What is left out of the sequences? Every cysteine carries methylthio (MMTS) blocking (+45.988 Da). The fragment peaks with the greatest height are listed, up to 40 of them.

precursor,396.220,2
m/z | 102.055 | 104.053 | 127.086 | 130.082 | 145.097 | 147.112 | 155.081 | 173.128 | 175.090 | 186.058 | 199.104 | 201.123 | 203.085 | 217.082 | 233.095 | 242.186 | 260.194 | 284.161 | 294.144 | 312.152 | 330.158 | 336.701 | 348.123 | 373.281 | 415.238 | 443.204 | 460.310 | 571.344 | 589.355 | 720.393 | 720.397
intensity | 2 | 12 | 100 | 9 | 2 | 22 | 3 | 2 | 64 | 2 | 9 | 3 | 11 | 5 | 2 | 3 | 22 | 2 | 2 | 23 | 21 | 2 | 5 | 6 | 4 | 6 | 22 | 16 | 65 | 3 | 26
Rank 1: AMESLIK (firm, 99%)
Modified residues: none
Chemical formula: C34H62N8O11S
Theoretical neutral mass: 790.4259 Da
Matched intensity: 60%
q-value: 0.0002
Order not fixed by the main ion series: none
Peak labels: 147.112 = y1+, 260.194 = y2+, 373.281 = y3+, 460.310 = y4+, 589.355 = y5+, 720.397 = y6+, 203.085 = b2+, 242.186 = y2-H2O+, 571.344 = y5-H2O+, 175.090 = a2+, 173.128 = SL-CO internal, 201.123 = SL internal, 217.082 = ES internal, 348.123 = MES internal, 102.055 = imm(E), 104.053 = imm(M)

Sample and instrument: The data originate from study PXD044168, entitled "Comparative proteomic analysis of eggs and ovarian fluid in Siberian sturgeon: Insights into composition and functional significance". The biological source of the sample is Acipenser baerii. Proteins were cut into peptides with trypsin. The mass spectrometer used for acquisition was Orbitrap Exploris 480.